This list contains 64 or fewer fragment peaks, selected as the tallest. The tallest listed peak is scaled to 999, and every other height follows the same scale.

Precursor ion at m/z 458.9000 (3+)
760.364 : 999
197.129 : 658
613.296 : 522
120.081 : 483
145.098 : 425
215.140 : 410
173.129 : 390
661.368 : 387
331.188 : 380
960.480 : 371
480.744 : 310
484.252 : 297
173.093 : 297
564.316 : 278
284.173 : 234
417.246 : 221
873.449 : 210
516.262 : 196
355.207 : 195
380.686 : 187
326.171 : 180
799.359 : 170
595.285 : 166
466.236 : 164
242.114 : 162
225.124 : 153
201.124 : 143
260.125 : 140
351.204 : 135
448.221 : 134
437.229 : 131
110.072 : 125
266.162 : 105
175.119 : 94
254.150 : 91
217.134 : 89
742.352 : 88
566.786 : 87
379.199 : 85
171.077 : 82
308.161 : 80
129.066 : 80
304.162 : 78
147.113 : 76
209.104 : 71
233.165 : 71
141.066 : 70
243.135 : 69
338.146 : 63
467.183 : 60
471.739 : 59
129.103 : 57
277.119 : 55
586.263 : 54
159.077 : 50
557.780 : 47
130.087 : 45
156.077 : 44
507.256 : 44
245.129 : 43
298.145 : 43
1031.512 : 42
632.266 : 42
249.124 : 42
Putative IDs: {"ELTASLFEEAHK": "99%"}
Modified residues: none
Chemical formula: C61H95N15O21
Monoisotopic mass: 1373.6827 Da
Precursor error: -3.3 ppm
Intensity explained: 69%
Bond coverage: 10 of 11
Neutral mass: 1373.678 Da
Stretches of unproven order: E1-L2
Fragment matches: y1 (147.113); y2 (284.173); y3 (355.207); y4 (484.252); y5 (613.296); y6 (760.364); y6++ (380.686); y7 (873.449); y7++ (437.229); y8 (960.480); y8++ (480.744); y9 (1031.512); y9++ (516.262); y10++ (566.786); b2 (243.135); y1-H2O (129.103); y1-NH3 (130.087); y2-H2O (266.162); y5-H2O (595.285); y5-H2O++ (298.145); y6-H2O (742.352); y8-H2O++ (471.739); y9-H2O++ (507.256); y10-H2O++ (557.780); b2-H2O (225.124); b3-H2O (326.171); a2 (215.140); AS-H2O internal (141.066); TA-CO internal (145.098); AS internal (159.077); TA internal (173.093); SL-CO internal (173.129); SL internal (201.124); AH internal (209.104); TAS-H2O internal (242.114); FE-CO internal (249.124); TAS internal (260.125); FE internal (277.119); EAH internal (338.146); Imm-H (110.072); Imm-F (120.081)

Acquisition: Taxon: Homo sapiens. MS2 fragmentation method: HCD.